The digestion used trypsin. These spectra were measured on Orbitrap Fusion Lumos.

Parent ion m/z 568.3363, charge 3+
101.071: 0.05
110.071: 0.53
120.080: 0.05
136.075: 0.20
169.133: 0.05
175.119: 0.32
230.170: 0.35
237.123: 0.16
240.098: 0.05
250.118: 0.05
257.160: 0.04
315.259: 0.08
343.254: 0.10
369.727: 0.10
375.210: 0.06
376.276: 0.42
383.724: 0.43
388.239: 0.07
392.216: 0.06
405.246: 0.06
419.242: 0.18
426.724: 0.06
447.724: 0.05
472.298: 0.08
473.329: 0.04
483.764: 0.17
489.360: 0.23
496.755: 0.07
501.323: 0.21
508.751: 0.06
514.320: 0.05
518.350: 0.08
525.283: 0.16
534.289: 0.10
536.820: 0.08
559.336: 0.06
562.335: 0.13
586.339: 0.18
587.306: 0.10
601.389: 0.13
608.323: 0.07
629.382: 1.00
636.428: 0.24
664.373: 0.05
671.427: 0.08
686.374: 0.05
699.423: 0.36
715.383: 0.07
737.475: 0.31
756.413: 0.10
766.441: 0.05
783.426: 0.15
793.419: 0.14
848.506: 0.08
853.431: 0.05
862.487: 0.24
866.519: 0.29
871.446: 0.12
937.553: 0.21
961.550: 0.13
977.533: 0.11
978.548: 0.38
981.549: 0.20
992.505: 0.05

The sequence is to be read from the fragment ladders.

Charge 3+ and m/z 568.3363 put the neutral mass of the precursor at 1701.987 Da.

Starting from water plus a proton (19.018), the y series reads from the C-terminus:
y1 376.276: +357.258 = K(+229.16)
y2 489.360: +113.084 = L/I
y3 636.428: +147.068 = F
y4 737.475: +101.047 = T
y5 866.519: +129.044 = E
y6 937.553: +71.034 = A
Spacing between the final y ion and MH+: 765.44 = a stretch of undetermined residues

b series (read from the N-terminus; start 1.007, a proton):
b2 388.239: +387.232 = a gap that may be A + S, or G + T, after taking off the terminal +229.16 (this step gives no order)
b3 501.323: +113.084 = L/I
b4 629.382: +128.059 = Q
b5 766.441: +137.059 = H

Together the steps give (387.232 Da)LQHAETFLK[+229.1629], with each open stretch written as its mass. L is written for L/I.

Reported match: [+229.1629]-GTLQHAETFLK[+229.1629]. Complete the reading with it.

Gap 387.232 -> [+229.1629]-GT (387.232)
Peptide mass: 1701.982 Da (calculated).

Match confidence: very high
Peak assignments: 376.276 y1 | 489.360 y2 | 636.428 y3 | 737.475 y4 | 866.519 y5 | 937.553 y6 | 388.239 b2 | 501.323 b3 | 629.382 b4 | 766.441 b5 | 383.724 b5²⁺ | 419.242 b6²⁺ | 483.764 b7²⁺ | 534.289 b8²⁺ | 848.506 y5-H2O | 375.210 b5-NH3²⁺ | 525.283 b8-H2O²⁺ | 473.329 a3 | 601.389 a4 | 562.335 parent-H2O³⁺ | 101.071 imm Q | 110.071 imm H | 120.080 imm F | 230.170 tag ion
Further peaks fit a co-eluting peptide: [+229.1629]-IENIYVR/2 at m/z 568.34, with 175.119 y1 | 472.298 b2 | 586.339 b3 | 664.373 y5 | 699.423 b4 | 793.419 y6 | 862.487 b5 | 961.550 b6